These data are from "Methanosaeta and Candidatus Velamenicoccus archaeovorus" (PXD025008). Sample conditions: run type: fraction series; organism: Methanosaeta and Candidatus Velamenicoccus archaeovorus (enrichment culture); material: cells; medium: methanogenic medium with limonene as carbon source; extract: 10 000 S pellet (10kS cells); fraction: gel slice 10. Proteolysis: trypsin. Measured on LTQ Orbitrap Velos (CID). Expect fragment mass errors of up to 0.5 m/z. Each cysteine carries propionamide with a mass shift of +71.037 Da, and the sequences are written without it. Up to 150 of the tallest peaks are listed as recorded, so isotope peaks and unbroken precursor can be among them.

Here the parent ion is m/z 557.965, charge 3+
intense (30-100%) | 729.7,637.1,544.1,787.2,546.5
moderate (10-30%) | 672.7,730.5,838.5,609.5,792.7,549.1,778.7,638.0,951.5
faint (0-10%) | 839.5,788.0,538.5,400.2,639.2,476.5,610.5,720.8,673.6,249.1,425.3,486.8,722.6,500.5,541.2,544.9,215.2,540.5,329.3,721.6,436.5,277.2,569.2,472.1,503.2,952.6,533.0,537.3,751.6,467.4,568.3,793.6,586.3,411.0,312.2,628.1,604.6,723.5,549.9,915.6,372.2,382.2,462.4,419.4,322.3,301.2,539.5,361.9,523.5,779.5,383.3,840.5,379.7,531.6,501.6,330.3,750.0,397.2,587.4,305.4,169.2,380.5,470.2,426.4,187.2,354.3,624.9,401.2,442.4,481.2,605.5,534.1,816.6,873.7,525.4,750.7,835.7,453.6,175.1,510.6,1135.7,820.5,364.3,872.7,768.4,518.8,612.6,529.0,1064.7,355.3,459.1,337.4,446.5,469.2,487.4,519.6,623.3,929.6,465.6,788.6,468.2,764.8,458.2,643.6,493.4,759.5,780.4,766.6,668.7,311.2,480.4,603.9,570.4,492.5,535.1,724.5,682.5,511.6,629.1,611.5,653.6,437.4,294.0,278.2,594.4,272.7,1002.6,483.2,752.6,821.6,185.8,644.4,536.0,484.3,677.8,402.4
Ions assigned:
y(7) 2+ 436.5
y(8) 2+ +Q 500.5
y(9) 2+ +S 544.1
y(10) 2+ +W 637.1
y(11) 2+ +A 672.7
y(12) 2+ +N 729.7
y(13) 2+ +D 787.2
b(2) +VD 215.2
b(3) +N 329.3
b(4) +A 400.2
b(5) +W 586.3
b(3)-NH3 312.2
b(4)-H2O 382.2
b(5)-H2O 568.3
a(3) 301.2
b(4) isotope 401.2
b(5) isotope 587.4
Leading candidate: VDNAWSQIDVQLKR
Match confidence: secure, 99%
Modifications: none
Formula: C73H118N22O23
Calculated monoisotopic mass: 1670.8740 Da
Backbone bonds with an ion: 7 of 13